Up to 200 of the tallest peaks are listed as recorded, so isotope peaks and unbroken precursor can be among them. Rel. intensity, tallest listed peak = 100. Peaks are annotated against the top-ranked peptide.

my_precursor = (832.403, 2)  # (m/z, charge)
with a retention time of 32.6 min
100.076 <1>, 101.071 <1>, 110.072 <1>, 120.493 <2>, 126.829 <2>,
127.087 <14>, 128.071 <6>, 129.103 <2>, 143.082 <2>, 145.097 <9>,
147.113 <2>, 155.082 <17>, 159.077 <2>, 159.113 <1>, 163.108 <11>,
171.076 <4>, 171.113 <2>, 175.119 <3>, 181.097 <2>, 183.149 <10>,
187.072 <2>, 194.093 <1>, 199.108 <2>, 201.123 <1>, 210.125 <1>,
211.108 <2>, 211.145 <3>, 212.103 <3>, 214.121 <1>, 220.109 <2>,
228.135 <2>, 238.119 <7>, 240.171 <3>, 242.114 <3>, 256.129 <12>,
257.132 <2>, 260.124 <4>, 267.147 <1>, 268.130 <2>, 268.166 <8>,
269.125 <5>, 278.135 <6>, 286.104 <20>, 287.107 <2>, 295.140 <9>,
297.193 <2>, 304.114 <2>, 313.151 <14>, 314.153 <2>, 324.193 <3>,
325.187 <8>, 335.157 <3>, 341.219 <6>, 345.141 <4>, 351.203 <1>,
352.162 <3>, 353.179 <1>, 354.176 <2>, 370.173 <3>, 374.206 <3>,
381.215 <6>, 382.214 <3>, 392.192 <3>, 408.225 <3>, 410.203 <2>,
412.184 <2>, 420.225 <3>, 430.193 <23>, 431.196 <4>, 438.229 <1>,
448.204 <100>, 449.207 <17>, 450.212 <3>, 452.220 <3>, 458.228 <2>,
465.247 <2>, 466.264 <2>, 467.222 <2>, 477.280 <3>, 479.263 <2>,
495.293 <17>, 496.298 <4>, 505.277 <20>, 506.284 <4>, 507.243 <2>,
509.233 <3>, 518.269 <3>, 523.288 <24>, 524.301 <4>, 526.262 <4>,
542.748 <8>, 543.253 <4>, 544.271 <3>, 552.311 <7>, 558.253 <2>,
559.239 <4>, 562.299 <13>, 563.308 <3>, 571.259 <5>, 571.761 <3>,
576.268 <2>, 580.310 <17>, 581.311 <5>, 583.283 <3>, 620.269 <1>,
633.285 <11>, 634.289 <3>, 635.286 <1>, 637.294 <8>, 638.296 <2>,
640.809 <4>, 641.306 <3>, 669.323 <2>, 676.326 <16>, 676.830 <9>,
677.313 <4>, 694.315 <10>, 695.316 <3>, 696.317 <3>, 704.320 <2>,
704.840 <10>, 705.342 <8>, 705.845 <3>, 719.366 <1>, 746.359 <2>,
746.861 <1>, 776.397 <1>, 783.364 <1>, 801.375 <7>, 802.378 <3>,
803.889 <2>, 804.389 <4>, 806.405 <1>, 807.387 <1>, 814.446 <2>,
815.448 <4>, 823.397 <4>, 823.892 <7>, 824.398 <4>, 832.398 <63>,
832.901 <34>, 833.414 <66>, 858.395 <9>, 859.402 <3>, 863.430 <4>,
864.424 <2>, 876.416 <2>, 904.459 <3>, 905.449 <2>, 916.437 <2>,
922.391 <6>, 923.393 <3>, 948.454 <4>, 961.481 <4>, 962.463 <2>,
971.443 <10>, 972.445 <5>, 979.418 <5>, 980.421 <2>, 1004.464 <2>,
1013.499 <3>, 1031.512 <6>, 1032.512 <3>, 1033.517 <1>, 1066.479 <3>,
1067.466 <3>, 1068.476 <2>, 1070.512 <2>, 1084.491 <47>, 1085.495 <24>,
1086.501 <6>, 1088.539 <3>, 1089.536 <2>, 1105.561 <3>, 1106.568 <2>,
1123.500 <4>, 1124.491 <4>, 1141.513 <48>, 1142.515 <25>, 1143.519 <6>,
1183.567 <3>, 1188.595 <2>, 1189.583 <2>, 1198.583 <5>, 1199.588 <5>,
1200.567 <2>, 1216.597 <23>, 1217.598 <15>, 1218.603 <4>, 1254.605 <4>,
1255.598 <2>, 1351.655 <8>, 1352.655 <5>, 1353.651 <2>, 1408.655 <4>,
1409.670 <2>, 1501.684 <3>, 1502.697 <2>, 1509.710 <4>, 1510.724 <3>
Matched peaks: none made
Sequence: unknown

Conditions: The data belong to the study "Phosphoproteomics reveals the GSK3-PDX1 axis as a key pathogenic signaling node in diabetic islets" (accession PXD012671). Species in the dataset: Homo sapiens and Mus musculus. The sample was digested using trypsin. Fragmentation by HCD; spectra measured on Q Exactive.